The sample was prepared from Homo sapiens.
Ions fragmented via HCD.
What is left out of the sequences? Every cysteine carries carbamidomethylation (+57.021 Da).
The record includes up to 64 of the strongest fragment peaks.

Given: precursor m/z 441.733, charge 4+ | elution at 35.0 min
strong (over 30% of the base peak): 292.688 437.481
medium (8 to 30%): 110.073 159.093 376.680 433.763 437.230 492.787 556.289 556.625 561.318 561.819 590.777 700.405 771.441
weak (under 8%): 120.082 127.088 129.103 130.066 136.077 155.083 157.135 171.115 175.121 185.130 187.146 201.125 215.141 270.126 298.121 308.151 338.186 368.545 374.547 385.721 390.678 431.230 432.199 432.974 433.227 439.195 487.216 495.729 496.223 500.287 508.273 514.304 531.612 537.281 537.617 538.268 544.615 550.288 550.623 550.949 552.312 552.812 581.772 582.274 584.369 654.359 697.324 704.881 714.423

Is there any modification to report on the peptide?
The answer is no.

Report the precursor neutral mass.
The expression (m/z − 1.00728) × 4 evaluates to 1762.903 Da.

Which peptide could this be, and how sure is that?
PGSNTWHTLADGPVRR
Certainty: secure, 99%

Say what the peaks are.
292.69 is y5^2+, 437.48 is prec-17^4+, 437.23 is prec-18^4+, 556.63 is y15^3+ M+1, 492.79 is y9^2+, 556.29 is y15^3+, 590.78 is b11^2+, 561.82 is y10^2+ M+1, 561.32 is y10^2+, 159.09 is immonium W, 110.07 is immonium H, 175.12 is y1, 374.55 is y10^3+, 390.68 is b7^2+, 155.08 is b2, 185.13 is int(LA), 537.62 is y14^3+ M+1, 385.72 is y7^2+, 439.20 is b5-18, 127.09 is a2, 552.81 is y10-18^2+ M+1, 654.36 is y11^2+, 537.28 is y14^3+, 582.27 is b11-18^2+ M+1, 584.37 is y5, 552.31 is y10-18^2+, 581.77 is b11-18^2+, 432.20 is b8-18^2+, 157.14 is int(LA-28), 215.14 is int(TL), 187.15 is int(TL-28), 704.88 is y12^2+, 508.27 is y13^3+

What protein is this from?
Kelch-like protein 22 (KLHL22, Q53GT1), residues 468 to 483.